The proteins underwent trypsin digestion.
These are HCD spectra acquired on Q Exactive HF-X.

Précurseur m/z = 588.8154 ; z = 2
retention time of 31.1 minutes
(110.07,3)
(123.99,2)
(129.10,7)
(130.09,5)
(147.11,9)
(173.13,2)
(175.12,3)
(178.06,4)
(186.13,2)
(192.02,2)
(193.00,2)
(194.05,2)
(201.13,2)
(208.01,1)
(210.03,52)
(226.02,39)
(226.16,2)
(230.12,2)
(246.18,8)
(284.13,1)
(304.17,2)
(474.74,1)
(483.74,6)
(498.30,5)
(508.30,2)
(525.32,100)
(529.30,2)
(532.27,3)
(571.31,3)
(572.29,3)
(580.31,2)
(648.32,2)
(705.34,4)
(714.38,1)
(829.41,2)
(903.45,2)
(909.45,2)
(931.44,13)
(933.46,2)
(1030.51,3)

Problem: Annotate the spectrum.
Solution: 129.10 [y1-18], 130.09 [y1-17], 147.11 [y1], 246.18 [y2], 529.30 [y5], 648.32 [b6], 705.34 [b7], 903.45 [a9], 931.44 [b9], 1030.51 [b10]

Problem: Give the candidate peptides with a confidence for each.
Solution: SRAEGFGPEVK
Probability correct: 99%
Runners-up: n/a